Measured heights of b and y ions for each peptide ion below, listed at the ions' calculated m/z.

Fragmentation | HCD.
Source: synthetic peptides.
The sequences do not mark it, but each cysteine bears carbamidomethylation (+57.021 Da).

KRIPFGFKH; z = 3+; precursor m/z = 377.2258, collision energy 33
143.105: 1 [b2++];
156.077: 100 [y1];
216.124: 1 [y3++];
244.634: 2 [y4++];
248.174: 3 [b4++];
284.172: 8 [y2];
285.203: 12 [b2];
366.695: 1 [y6++];
398.287: 4 [b3];
431.240: 2 [y3];
488.262: 13 [y4];
495.340: 1 [b4];
501.288: 1 [y8++];
635.330: 5 [y5];
699.430: 3 [b6];
732.383: 1 [y6];
846.498: 5 [b7]

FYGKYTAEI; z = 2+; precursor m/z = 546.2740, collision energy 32
132.102: 94 [y1];
311.139: 25 [b2];
724.388: 9 [y6];
760.366: 14 [b6];
781.409: 100 [y7];
831.404: 35 [b7];
944.472: 26 [y8];
960.446: 22 [b8]

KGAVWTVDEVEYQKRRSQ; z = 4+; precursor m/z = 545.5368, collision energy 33
147.076: 11 [y1];
186.124: 1 [b2];
234.108: 1 [y2];
257.161: 3 [b3];
271.658: 3 [b5++];
273.659: 1 [y4++];
322.182: 3 [b6++];
322.514: 1 [y7+++];
337.706: 1 [y5++];
356.229: 18 [b4];
365.528: 1 [y8+++];
390.210: 8 [y3];
398.551: 1 [y9+++];
401.736: 1 [y6++];
429.229: 1 [b8++];
479.908: 3 [y11+++];
483.267: 16 [y7++];
512.930: 1 [y12+++];
542.309: 14 [b5];
546.311: 18 [y4];
547.789: 33 [y8++];
597.323: 35 [y9++];
643.356: 25 [b6];
661.844: 31 [y10++];
665.341: 1 [y16+++];
678.357: 4 [b17+++];
719.358: 100 [y11++];
742.425: 3 [b7];
768.892: 20 [y12++];
819.416: 5 [y13++];
857.452: 2 [b8];
912.455: 1 [y14++];
986.494: 1 [b9]

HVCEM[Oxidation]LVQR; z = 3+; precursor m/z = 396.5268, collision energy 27
175.119: 30 [y1];
201.627: 4 [y3++];
237.135: 29 [b2];
258.169: 2 [y4++];
263.608: 7 [b4++];
303.178: 66 [y2];
337.125: 34 [b5++];
397.165: 18 [b3];
402.246: 100 [y3];
515.330: 59 [y4];
526.208: 53 [b4];
673.243: 35 [b5];
786.327: 11 [b6]

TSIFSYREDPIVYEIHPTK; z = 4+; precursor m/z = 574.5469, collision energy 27
147.113: 18 [y1];
189.087: 63 [b2];
298.182: 8 [y5++];
302.171: 11 [b3];
345.213: 38 [y3];
428.222: 5 [b7++];
444.235: 37 [y7++];
482.272: 19 [y4];
493.769: 31 [y8++];
550.256: 12 [b9++];
595.356: 18 [y5];
598.837: 17 [y10++];
616.316: 32 [y15+++];
655.325: 6 [b11++];
665.339: 100 [y16+++];
703.033: 59 [y17+++];
720.872: 6 [y12++];
724.399: 40 [y6];
732.044: 27 [y18+++];
887.462: 98 [y7];
923.970: 24 [y15++];
986.531: 48 [y8];
997.505: 28 [y16++]

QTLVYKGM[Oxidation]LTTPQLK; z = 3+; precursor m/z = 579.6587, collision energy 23
147.113: 3 [y1];
230.114: 10 [b2];
243.158: 1 [y4++];
260.197: 2 [y2];
293.682: 1 [y5++];
343.198: 3 [b3];
344.205: 1 [y6++];
400.747: 1 [y7++];
442.266: 2 [b4];
469.244: 1 [b8++];
474.265: 1 [y8++];
485.308: 10 [y4];
502.776: 2 [y9++];
566.823: 20 [y10++];
576.310: 2 [b10++];
586.356: 12 [y5];
626.834: 1 [b11++];
648.355: 100 [y11++];
687.404: 10 [y6];
697.889: 38 [y12++];
754.431: 32 [y13++];
795.932: 1 [b14++];
800.488: 4 [y7];
804.955: 7 [y14++];
1004.544: 3 [y9]

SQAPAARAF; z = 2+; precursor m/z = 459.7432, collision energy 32
166.086: 2 [y1];
216.098: 73 [b2];
237.123: 1 [y2];
287.135: 16 [b3];
316.679: 21 [y6++];
352.198: 1 [y7++];
393.224: 1 [y3];
416.227: 1 [y8++];
464.262: 7 [y4];
535.299: 13 [y5];
632.352: 100 [y6];
703.389: 58 [y7]

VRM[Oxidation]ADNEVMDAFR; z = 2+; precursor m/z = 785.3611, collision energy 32
175.119: 32 [y1];
256.177: 11 [b2];
322.187: 4 [y2];
393.224: 100 [y3];
508.251: 4 [y4];
589.276: 24 [b5];
639.292: 14 [y5];
738.360: 17 [y6];
832.362: 12 [b7];
931.430: 4 [b8];
981.446: 67 [y8];
1096.473: 13 [y9];
1167.510: 13 [y10];
1177.498: 20 [b10]

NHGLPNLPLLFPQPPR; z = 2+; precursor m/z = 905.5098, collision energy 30
175.119: 4 [y1];
252.109: 62 [b2];
309.131: 93 [b3];
369.224: 12 [y3];
422.215: 59 [b4];
519.267: 1 [b5];
532.816: 1 [y9++];
594.336: 21 [y5];
633.310: 4 [b6];
694.906: 1 [y12++];
741.404: 11 [y6];
746.394: 10 [b7];
848.488: 4 [y15++];
854.488: 6 [y7];
967.572: 3 [y8];
1064.625: 54 [y9];
1069.615: 1 [b10];
1177.709: 5 [y10];
1216.684: 3 [b11];
1291.752: 3 [y11];
1388.805: 100 [y12];
1501.889: 6 [y13];
1558.910: 16 [y14]

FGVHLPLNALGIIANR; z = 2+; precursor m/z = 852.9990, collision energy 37
175.119: 6 [y1];
205.097: 3 [b2];
289.162: 2 [y2];
304.166: 1 [b3];
360.199: 3 [y3];
441.224: 37 [b4];
473.283: 4 [y4];
554.309: 15 [b5];
576.348: 1 [y11++];
586.367: 1 [y5];
632.890: 1 [y12++];
643.389: 6 [y6];
701.420: 1 [y13++];
756.473: 4 [y7];
827.510: 4 [y8];
941.553: 5 [y9];
949.525: 1 [b9];
1054.637: 3 [y10];
1119.631: 1 [b11];
1151.690: 100 [y11];
1264.774: 14 [y12];
1401.833: 1 [y13]

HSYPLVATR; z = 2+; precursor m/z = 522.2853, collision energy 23
175.119: 6 [y1];
225.098: 82 [b2];
276.167: 1 [y2];
328.708: 3 [y6++];
347.204: 4 [y3];
388.162: 41 [b3];
446.272: 2 [y4];
559.356: 3 [y5];
656.409: 98 [y6];
697.367: 3 [b6];
768.404: 3 [b7];
819.472: 100 [y7];
869.452: 2 [b8];
906.504: 95 [y8]

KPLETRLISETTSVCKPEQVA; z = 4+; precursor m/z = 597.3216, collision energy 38
189.123: 60 [y2];
226.155: 45 [b2];
339.239: 14 [b3];
468.282: 15 [b4];
476.303: 24 [b8++];
519.819: 34 [b9++];
543.277: 32 [y5];
584.340: 100 [b10++];
634.864: 72 [b11++];
671.372: 28 [y6];
685.388: 34 [b12++];
690.701: 12 [b18+++];
728.904: 74 [b13++];
778.438: 45 [b14++];
831.403: 45 [y7];
858.453: 44 [b15++];
922.501: 14 [b16++];
951.599: 15 [b8]

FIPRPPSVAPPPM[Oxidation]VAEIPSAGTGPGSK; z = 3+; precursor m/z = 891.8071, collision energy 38
147.113: 5 [y1];
234.145: 7 [y2];
261.160: 9 [b2];
291.166: 4 [y3];
358.213: 1 [b3];
388.219: 46 [y4];
429.719: 6 [y10++];
445.241: 47 [y5];
447.763: 1 [b8++];
483.282: 3 [b9++];
514.314: 18 [b4];
531.808: 8 [b10++];
546.288: 14 [y6];
580.335: 8 [b11++];
586.301: 1 [y13++];
603.310: 26 [y7];
628.861: 2 [b12++];
674.347: 22 [y8];
702.379: 2 [b13++];
757.880: 1 [y16++];
761.379: 12 [y9];
787.432: 4 [b15++];
795.451: 5 [b7];
806.406: 9 [y17++];
854.932: 4 [y18++];
858.432: 100 [y10];
894.520: 15 [b8];
965.557: 94 [b9];
971.516: 12 [y11];
1062.609: 8 [b10];
1100.558: 7 [y12];
1143.601: 2 [b23++];
1159.662: 1 [b11];
1171.595: 8 [y13];
1270.664: 3 [y14];
1403.750: 1 [b13];
1514.752: 2 [y16]